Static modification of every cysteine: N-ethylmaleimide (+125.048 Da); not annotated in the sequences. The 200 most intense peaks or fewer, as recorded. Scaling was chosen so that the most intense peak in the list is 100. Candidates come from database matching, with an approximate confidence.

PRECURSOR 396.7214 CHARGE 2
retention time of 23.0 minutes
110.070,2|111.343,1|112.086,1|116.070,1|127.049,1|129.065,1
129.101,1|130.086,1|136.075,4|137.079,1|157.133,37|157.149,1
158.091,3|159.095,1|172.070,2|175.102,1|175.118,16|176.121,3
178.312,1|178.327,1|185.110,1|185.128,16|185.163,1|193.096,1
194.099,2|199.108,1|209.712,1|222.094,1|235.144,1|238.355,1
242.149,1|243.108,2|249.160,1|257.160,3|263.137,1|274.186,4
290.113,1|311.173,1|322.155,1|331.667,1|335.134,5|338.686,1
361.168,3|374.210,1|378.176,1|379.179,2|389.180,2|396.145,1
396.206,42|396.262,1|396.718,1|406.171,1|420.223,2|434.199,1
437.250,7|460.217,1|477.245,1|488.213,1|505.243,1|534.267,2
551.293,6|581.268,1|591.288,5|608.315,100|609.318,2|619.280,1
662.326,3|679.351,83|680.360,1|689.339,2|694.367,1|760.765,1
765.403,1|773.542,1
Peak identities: y1 175.118, y2 274.186, y3 437.250, y4 551.293, y5 608.315, y6 679.351, b2 185.128, b3 242.149, y1-NH3 158.091, y2-NH3 257.160, y3-NH3 420.223, y4-NH3 534.267, y5-NH3 591.288, y6-NH3 662.326, y6-NH3++ 331.667, a2 157.133, parent++ 396.718, int(AG) 129.065, int(GN) 172.070, int(YV-CO) 235.144, int(AGN) 243.108, int(YV) 263.137, int(GNY) 335.134, int(AGNY) 406.171, int(GNYV) 434.199, R-NH3 immonium 112.086, Y immonium 136.075, Y immonium isotope 137.079, y1-NH3 isotope 159.095, y1 isotope 176.121, y5 isotope 609.318, y6 isotope 680.360
Leading candidate: LAGNYVR
Assignment confidence: 99%
Not ruled out: none close
PTMs: none
Molecular formula: C35H57N11O10
Monoisotopic mass: 791.4290 Da
Error: -0.9 ppm
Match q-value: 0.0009
Precursor neutral mass: 791.428 Da
Order not fixed by the main ion series: none

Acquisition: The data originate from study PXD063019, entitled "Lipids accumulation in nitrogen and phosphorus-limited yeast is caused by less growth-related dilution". The study covers Yarrowia lipolytica and Rhodotorula toruloides. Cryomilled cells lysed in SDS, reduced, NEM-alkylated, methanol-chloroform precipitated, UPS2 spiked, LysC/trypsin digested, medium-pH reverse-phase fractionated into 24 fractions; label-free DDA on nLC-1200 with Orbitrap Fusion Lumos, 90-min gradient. Conditions of this sample: strain: IFO0880; material: cells; method: label-free data-dependent acquisition, Orbitrap Fusion Lumos. Digestion enzyme: trypsin. Fragmentation: HCD.